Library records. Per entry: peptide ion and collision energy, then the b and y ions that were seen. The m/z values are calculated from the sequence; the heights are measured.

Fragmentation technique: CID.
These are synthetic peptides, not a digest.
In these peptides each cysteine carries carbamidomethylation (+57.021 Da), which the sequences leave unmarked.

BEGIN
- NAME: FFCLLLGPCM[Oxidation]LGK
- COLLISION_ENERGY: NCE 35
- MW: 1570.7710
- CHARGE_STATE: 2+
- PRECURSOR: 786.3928
 Product m/z    abundance   Annotation
======================================
     295.144           10           b2
     317.218           10           y3
     455.175           60           b3
     464.254           10           y4
     568.259           60           b4
     624.284           10           y5
     639.324          120       y11 2+
     681.343          280           b5
     721.337          400           y6
     778.359         1000           y7
     794.427          140           b6
     851.448          220           b7
     891.443          390           y8
    1004.527          170           y9
    1108.532           10           b9
    1117.611           70          y10
    1255.567           30          b10
    1277.641           40          y11
    1368.651           70          b11
    1425.673           30          b12
END

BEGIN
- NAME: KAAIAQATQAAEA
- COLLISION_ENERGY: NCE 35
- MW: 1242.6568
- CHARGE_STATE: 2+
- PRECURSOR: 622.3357
 Product m/z    abundance   Annotation
======================================
     200.139           10           b2
     219.098           60           y2
     271.176           20           b3
     290.135           30           y3
     361.172           40           y4
     384.261          130           b4
     442.253           10        b9 2+
     455.298          110           b5
     477.772          130       b10 2+
     489.230           40           y5
     513.291          350       b11 2+
     577.812         1000       b12 2+
     583.356          130           b6
     590.278          130           y6
     654.393          120           b7
     661.315           60           y7
     755.441           90           b8
     789.374           50           y8
     860.411          110           y9
     883.500          140           b9
     954.537          180          b10
     973.495           30          y10
    1025.574          470          b11
    1044.532           20          y11
END

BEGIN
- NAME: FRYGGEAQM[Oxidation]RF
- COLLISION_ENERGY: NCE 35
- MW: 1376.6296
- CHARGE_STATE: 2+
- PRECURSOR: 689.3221
 Product m/z    abundance   Annotation
======================================
     304.177          130           b2
     322.187           40           y2
     455.214           20        b8 2+
     467.240           20           b3
     469.223           30           y3
     524.262           80           b4
     528.732           10        b9 2+
     581.283           30           b5
     597.281           40           y4
     606.783          350       b10 2+
     615.788         1000       y10 2+
     668.318          300           y5
     710.326          390           b6
     781.363           70           b7
     797.361           10           y6
     854.383           20           y7
     909.421          130           b8
     911.404           80           y8
    1056.457           50           b9
    1074.467          170           y9
END

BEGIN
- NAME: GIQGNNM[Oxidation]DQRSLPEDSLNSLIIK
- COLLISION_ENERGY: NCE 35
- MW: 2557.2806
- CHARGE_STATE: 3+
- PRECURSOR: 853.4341
 Product m/z    abundance   Annotation
======================================
     373.281           40           y3
     486.365           20           y4
     501.795           20        y9 2+
     565.754           40       b10 2+
     566.316           40       y10 2+
     573.397           60           y5
     584.279           40           b6
     609.270          120       b11 2+
     614.843          700       y11 2+
     665.812          560       b12 2+
     671.385           40       y12 2+
     687.440           80           y6
     714.338           80       b13 2+
     731.314           80           b7
     778.860          120       b14 2+
     792.951          120       y14 2+
     800.524          140           y7
     836.373          240       b15 2+
     879.889           60       b16 2+
     887.556           60           y8
     914.494           40       y16 2+
     936.431          100       b17 2+
     974.400           60           b9
     988.012           80       y17 2+
     993.453           60       b18 2+
    1002.583          140           y9
    1036.969           40       b19 2+
    1045.033           80       y18 2+
    1093.511           80       b20 2+
    1102.055           60       y19 2+
    1130.501          400          b10
    1131.626          160          y10
    1150.053           60       b21 2+
    1194.595          100       y21 2+
    1206.595           80       b22 2+
    1228.678         1000          y11
    1330.617          180          b12
    1341.762           20          y12
END

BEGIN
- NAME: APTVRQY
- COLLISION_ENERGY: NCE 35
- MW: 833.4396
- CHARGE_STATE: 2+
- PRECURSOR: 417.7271
 Product m/z    abundance   Annotation
======================================
     169.097          160           b2
     182.081          100           y1
     270.145           50           b3
     283.158           10        y4 2+
     310.140           30           y2
     327.190           90        b6 2+
     333.682          210        y5 2+
     369.213           40           b4
     382.208         1000        y6 2+
     466.241          230           y3
     525.314           40           b5
     565.309          190           y4
     653.373          110           b6
     666.357          460           y5
     763.410           20           y6
END

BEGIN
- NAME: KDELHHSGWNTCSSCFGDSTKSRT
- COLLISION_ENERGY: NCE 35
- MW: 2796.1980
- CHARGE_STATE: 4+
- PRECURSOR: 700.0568
 Product m/z    abundance   Annotation
======================================
     227.129           30        y6 3+
     244.129           20           b2
     276.167           20           y2
     284.479           10        y8 3+
     296.674           10        y5 2+
     302.147           10        b8 3+
     333.502           20        y9 3+
     340.190          120        y6 2+
     363.199           80           y3
     364.174           20        b9 3+
     373.172           60           b3
     380.690           80        b6 2+
     386.845           10       y10 3+
     397.704           20        y7 2+
     402.188           10       b10 3+
     415.856           10       y11 3+
     424.206           60        b7 2+
     426.215           40        y8 2+
     435.871           20       b11 3+
     444.866           10       y12 3+
     452.717           50        b8 2+
     486.256           30           b4
     489.214           10       b12 3+
     491.294           80           y4
     498.210           40       y13 3+
     499.749           60        y9 2+
     518.225           20       b13 3+
     531.893           50       y14 3+
     545.757          120        b9 2+
     547.235           10       b14 3+
     569.907           50       y15 3+
     579.764           40       y10 2+
     592.341           90           y5
     600.579           60       b15 3+
     602.778          220       b10 2+
     623.315          340           b5
     631.933           70       y16 3+
     649.602           30       b16 3+
     650.940           50       y17 3+
     653.302          150       b11 2+
     666.796          420       y12 2+
     668.609           90       b17 3+
     679.373          640           y6
     679.951          220       y18 3+
     706.951           10       b18 3+
     725.637          390       y19 3+
     733.318           90       b12 2+
     735.962           10       b19 3+
     746.811          340       y13 2+
     760.374          110           b6
     769.645           20       b20 3+
     771.324          160       y20 3+
     776.833           70       b13 2+
     794.400           70           y7
     797.335          390       y14 2+
     809.018          100       y21 3+
     812.343           70       b21 3+
     820.350           50       b14 2+
     841.354           50       b22 3+
     847.406           40           b7
     851.422          210           y8
     852.033          260       y22 3+
     854.357          330       y15 2+
     890.375         1000       y23 3+
     893.387          110       b23 3+
     900.365           80       b15 2+
     904.427           30           b8
     947.396           80       y16 2+
     973.899           40       b16 2+
     975.907          260       y17 2+
     998.490           70           y9
    1002.410           20       b17 2+
    1019.423          260       y18 2+
    1059.923          120       b18 2+
    1087.953          100       y19 2+
    1090.506           40           b9
    1153.963           20       b20 2+
    1156.482           10       y20 2+
    1158.521           20          y10
    1204.549           20          b10
    1245.553           20          y11
    1332.585           20          y12
END

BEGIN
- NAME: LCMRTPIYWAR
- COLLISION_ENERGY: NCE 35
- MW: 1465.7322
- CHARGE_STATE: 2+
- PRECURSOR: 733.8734
 Product m/z    abundance   Annotation
======================================
     246.156           77           y2
     274.122          192           b2
     403.221           38        y6 2+
     405.162          115           b3
     432.235          269           y3
     518.259           77        b8 2+
     531.796           77        y8 2+
     561.264          385           b4
     595.299          308           y4
     597.316          615        y9 2+
     611.299          115        b9 2+
     646.818          154       b10 2+
     662.311          192           b5
     677.331          385       y10 2+
     708.383          154           y5
     805.436         1000           y6
     872.448          346           b7
     906.483          731           y7
    1035.511          615           b8
    1193.625           77           y9
    1221.591          231           b9
    1292.628          615          b10
END

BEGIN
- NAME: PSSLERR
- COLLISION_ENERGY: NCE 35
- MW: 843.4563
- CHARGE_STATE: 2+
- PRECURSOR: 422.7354
 Product m/z    abundance   Annotation
======================================
     175.119          830           y1
     185.092          290           b2
     272.124          170           b3
     287.177          170        y4 2+
     331.220          280           y2
     335.680           20        b6 2+
     374.209           20        y6 2+
     385.208           40           b4
     460.263          100           y3
     514.251           70           b5
     573.347           70           y4
     660.379          110           y5
     670.352         1000           b6
END